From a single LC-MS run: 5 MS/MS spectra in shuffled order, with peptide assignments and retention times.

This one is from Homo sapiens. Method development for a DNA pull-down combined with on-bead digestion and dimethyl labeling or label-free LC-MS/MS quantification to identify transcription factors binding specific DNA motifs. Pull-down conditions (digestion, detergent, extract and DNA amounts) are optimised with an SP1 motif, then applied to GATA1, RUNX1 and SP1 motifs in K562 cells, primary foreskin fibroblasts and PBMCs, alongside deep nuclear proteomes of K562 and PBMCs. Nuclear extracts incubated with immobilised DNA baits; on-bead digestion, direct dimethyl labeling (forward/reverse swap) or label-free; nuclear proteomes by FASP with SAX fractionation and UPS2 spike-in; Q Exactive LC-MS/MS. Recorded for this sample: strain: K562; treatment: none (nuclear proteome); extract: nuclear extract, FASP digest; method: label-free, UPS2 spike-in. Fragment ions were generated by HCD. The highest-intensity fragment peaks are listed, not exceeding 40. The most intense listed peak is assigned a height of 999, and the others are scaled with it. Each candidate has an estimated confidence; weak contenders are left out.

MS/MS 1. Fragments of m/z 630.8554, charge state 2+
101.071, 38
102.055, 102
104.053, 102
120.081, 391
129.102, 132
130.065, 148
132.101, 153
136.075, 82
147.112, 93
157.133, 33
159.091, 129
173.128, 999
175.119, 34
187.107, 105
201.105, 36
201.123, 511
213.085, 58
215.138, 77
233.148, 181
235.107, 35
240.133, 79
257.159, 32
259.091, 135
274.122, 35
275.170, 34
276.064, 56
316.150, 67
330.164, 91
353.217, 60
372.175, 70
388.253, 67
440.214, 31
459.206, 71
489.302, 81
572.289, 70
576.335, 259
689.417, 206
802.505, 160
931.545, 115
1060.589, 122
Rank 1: SLEELLSTLQK
Posterior probability: 99%
Interpreted peaks: imm. Q at 101.07; imm. E at 102.06; y1-H2O at 129.10; y1 at 147.11; a2 at 173.13; b2 at 201.12; internal TL at 215.14; y2-H2O at 257.16; internal EE at 259.09; y2 at 275.17; b3 at 330.16; internal LEE at 372.18; y3 at 388.25; b4 at 459.21; y4 at 489.30; b5 at 572.29; y5 at 576.34; y6 at 689.42; y7 at 802.51; y8 at 931.55; y9 at 1060.59
RT (min): 190.1

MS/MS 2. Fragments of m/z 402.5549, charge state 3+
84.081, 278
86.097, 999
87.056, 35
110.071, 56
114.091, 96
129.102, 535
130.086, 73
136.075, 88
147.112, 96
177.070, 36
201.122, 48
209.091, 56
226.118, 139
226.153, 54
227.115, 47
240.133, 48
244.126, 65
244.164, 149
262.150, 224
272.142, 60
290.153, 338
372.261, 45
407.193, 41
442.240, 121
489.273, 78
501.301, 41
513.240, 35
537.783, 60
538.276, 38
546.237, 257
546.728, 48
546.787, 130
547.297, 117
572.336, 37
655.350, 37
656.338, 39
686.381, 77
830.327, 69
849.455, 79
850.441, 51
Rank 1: LDKYNAEKPK
Posterior probability: 99%
Interpreted peaks: imm. K-NH3 at 84.08; imm. L/I at 86.10; imm. N at 87.06; y1-H2O at 129.10; y1-NH3 at 130.09; imm. Y at 136.08; y1 at 147.11; a2 at 201.12; y2-H2O at 226.15; y2 at 244.16; y3 at 372.26; internal DKY at 407.19; y8++ at 489.27; y4 at 501.30; y9-H2O++ at 537.78; y9-NH3++ at 538.28; y9++ at 546.79; y5 at 572.34; y6 at 686.38; y7 at 849.46
RT (min): 16.7

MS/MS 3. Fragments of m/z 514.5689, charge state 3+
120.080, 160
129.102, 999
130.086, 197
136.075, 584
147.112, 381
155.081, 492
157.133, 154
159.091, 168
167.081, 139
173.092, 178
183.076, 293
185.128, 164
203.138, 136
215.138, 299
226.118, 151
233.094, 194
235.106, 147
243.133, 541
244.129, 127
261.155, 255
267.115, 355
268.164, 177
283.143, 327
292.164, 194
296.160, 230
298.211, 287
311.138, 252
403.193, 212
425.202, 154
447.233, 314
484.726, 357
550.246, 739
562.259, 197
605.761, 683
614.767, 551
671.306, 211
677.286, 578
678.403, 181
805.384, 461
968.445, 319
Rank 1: EALEMYKDDWNK
Posterior probability: 99%
Interpreted peaks: y1-H2O at 129.10; y1-NH3 at 130.09; imm. Y at 136.08; y1 at 147.11; internal AL-CO at 157.13; imm. W at 159.09; a2 at 173.09; b2-H2O at 183.08; internal AL at 185.13; internal LE-CO at 215.14; internal LE at 243.13; y2-NH3 at 244.13; y2 at 261.16; internal YK at 292.16; b3-H2O at 296.16; y6++ at 403.19; b4-H2O at 425.20; y3 at 447.23; y7++ at 484.73; y8++ at 550.25; y4 at 562.26; y9-H2O++ at 605.76; y9++ at 614.77; y10++ at 671.31; y5 at 677.29; y6 at 805.38; y7 at 968.45
RT (min): 101.9

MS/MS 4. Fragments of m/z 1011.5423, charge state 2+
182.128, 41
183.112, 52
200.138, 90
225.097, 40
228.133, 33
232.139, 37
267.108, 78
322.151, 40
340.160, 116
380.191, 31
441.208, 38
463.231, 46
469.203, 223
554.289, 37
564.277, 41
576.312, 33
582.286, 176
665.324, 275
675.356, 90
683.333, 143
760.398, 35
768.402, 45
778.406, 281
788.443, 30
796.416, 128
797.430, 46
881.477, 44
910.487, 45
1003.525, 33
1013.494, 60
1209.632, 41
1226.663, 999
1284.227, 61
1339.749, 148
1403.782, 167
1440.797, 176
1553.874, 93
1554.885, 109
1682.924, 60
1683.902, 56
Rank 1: TTHELTIPNNLIGC[Carbamidomethyl]IIGR
Posterior probability: 99%
Interpreted peaks: internal NL-CO at 200.14; internal NL at 228.13; y2 at 232.14; internal HE at 267.11; b3-H2O at 322.15; b3 at 340.16; internal HEL at 380.19; a4 at 441.21; b4 at 469.20; a5 at 554.29; b5-H2O at 564.28; b5 at 582.29; b6-H2O at 665.32; y6 at 675.36; b6 at 683.33; b7-H2O at 778.41; y7 at 788.44; b7 at 796.42; y16++ at 910.49; y11-NH3 at 1209.63; y11 at 1226.66; y12 at 1339.75; y13 at 1440.80; y14 at 1553.87; y14 isotope at 1554.89; y15 at 1682.92
RT (min): 197.5

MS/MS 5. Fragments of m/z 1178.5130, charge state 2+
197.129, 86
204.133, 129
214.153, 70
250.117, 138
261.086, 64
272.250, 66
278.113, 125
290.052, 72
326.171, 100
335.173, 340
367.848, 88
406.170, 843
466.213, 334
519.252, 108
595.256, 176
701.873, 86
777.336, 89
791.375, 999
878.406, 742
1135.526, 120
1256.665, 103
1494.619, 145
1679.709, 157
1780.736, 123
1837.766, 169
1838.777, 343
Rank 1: NYQLGTGQDEDAWSPVEMMGK
Posterior probability: 99%
Interpreted peaks: internal PV at 197.13; y2 at 204.13; a2 at 250.12; b2-NH3 at 261.09; b2 at 278.11; internal PVE at 326.17; y3 at 335.17; b3 at 406.17; y4 at 466.21; b4 at 519.25; y5 at 595.26; y7 at 791.38; y8 at 878.41; y10 at 1135.53; y13 at 1494.62; y15 at 1679.71; y16 at 1780.74; y17 at 1837.77; y17 isotope at 1838.78
RT (min): 179.1